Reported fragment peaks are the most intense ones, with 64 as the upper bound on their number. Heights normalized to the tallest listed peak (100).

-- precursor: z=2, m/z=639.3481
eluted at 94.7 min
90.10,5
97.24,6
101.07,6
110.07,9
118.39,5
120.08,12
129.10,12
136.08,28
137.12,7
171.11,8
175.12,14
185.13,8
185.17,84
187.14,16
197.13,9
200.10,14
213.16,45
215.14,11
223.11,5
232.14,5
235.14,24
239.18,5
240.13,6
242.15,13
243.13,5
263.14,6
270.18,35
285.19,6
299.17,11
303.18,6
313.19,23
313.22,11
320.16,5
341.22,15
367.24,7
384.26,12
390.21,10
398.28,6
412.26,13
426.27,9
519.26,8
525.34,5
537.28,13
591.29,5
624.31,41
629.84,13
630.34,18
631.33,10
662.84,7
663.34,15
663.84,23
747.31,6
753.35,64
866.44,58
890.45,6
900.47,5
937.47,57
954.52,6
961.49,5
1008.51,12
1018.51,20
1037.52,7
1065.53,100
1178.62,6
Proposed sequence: VLGAALESFSAGR
Est. probability: 99%
Not ruled out: none found
Monoisotopic mass: 1276.6776 Da; Share of listed intensity explained: 69%; Cleavages seen: 12 of 12; Neutral mass: 1276.682 Da; Order not fixed by the main ion series: none
Interpreted peaks: 175.12 -> y1, 232.14 -> y2, 303.18 -> y3, 390.21 -> y4, 537.28 -> y5, 624.31 -> y6, 753.35 -> y7, 866.44 -> y8, 937.47 -> y9, 1008.51 -> y10, 1065.53 -> y11, 1178.62 -> y12, 213.16 -> b2, 270.18 -> b3, 341.22 -> b4, 412.26 -> b5, 525.34 -> b6, 519.26 -> y5-18, 185.17 -> a2, 313.22 -> a4, 384.26 -> a5, 630.34 -> precursor-18^2, 171.11 -> int LG, 185.13 -> int AL, 200.10 -> int GAA, 215.14 -> int LE-28, 242.15 -> int LGA, 243.13 -> int LE, 313.19 -> int LGAA, 120.08 -> F immonium

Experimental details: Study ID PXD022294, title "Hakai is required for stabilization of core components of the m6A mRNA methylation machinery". The sample was taken from Drosophila melanogaster. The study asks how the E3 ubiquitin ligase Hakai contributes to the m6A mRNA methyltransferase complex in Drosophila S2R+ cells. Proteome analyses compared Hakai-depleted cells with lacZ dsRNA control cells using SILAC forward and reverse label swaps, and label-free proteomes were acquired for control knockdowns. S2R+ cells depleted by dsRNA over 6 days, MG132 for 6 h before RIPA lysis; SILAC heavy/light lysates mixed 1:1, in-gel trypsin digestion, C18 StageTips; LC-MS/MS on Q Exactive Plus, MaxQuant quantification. Sample conditions: strain: S2R+; material: cells; silac mix: Hakai knockdown (heavy) vs lacZ control knockdown (light), forward. Proteolytic enzyme: trypsin. Instrument: Q Exactive Plus, HCD.